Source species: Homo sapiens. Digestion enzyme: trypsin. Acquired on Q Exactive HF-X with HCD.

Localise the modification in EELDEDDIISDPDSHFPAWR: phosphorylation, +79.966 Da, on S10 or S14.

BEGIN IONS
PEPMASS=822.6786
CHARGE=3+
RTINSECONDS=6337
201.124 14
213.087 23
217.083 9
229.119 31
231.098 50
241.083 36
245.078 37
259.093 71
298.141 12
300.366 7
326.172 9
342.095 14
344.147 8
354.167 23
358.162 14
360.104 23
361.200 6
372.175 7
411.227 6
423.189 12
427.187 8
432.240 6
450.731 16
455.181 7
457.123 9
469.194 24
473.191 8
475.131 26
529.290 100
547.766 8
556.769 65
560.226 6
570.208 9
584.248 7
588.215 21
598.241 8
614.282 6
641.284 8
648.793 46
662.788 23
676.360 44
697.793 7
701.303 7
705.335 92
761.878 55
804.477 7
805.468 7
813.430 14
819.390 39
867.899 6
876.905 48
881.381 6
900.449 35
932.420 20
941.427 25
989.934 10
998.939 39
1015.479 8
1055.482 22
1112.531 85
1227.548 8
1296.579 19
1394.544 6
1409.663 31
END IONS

Fits S10, not S14: y9++ at 556.769, y7 at 900.449 and y9 at 1112.531. The site is S10, and the peptide is written EELDEDDIIS(+79.97)DPDSHFPAWR.

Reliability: 99%
Labelled peaks: 361.20 (y2) | 432.24 (y3) | 529.29 (y4) | 676.36 (y5) | 900.45 (y7) | 450.73 (y7++) | 1015.48 (y8) | 1112.53 (y9) | 556.77 (y9++) | 1227.55 (y10) | 614.28 (y10++) | 1394.54 (y11) | 259.09 (b2) | 372.18 (b3) | 547.77 (y9-H2O++) | 1296.58 (y11-H3PO4) | 648.79 (y11-H3PO4++) | 1409.66 (y12-H3PO4) | 705.34 (y12-H3PO4++) | 761.88 (y13-H3PO4++) | 819.39 (y14-H3PO4++) | 876.91 (y15-H3PO4++) | 941.43 (y16-H3PO4++) | 998.94 (y17-H3PO4++) | 1055.48 (y18-H3PO4++) | 241.08 (b2-H2O) | 354.17 (b3-H2O) | 469.19 (b4-H2O) | 598.24 (b5-H2O) | 231.10 (a2) | 201.12 (internal LD-CO) | 213.09 (internal DP) | 217.08 (internal DE-CO) | 229.12 (internal LD) | 245.08 (internal DE) | 342.10 (internal DED-H2O) | 344.15 (internal DDI) | 358.16 (internal ELD) | 360.10 (internal DED) | 473.19 (internal LDED) | 475.13 (internal DEDD) | 584.25 (internal PDSHF)